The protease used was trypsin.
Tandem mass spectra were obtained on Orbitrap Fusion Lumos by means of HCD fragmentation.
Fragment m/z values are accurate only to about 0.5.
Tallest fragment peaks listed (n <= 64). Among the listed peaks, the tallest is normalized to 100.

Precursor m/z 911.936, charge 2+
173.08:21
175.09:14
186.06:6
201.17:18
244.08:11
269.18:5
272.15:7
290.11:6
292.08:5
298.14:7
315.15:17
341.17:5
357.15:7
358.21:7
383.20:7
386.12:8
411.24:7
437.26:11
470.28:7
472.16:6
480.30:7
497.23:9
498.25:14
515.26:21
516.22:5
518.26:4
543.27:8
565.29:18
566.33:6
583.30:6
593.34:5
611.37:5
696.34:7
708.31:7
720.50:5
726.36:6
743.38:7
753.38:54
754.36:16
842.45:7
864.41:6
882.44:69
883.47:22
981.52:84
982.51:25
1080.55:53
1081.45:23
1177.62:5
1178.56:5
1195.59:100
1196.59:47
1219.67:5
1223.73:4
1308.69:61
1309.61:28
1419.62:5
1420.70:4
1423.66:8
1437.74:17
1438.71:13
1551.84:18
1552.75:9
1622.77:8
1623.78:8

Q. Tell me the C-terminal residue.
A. Arginine, written R.

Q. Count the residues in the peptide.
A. Residue count: 16.

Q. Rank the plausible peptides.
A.
1) SLANELDVVEGMQFDR: 99%

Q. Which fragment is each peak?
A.
mz,ion
173.08,a2
175.09,y1
201.17,b2
244.08,a3
290.11,y2
386.12,b4
437.26,y3
497.23,b5-H2O
498.25,b5-NH3
515.26,b5
516.22,b5 isotope
565.29,y4
566.33,y4 isotope
611.37,b6-NH3
696.34,y5
726.36,b7-NH3
743.38,b7
753.38,y6
754.36,y6 isotope
842.45,b8
864.41,y7-H2O
882.44,y7
883.47,y7 isotope
981.52,y8
982.51,y8 isotope
1080.55,y9
1081.45,y9 isotope
1177.62,y10-H2O
1178.56,y10-NH3
1195.59,y10
1196.59,y10 isotope
1308.69,y11
1309.61,y11 isotope
1419.62,y12-H2O
1437.74,y12
1438.71,y12 isotope
1551.84,y13
1552.75,y13 isotope
1622.77,y14
1623.78,y14 isotope

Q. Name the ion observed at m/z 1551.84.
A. m/z: 1551.84 | Ion: y13 | Description: the last 13 residues (NELDVVEGMQFDR), charge 1+

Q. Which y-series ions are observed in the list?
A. y1, y2, y3, y4, y5, y6, y7, y8, y9, y10, y11, y12, y13 and y14.

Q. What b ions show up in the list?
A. b2, b4, b5, b7 and b8.

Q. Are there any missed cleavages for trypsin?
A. Missed sites: 0.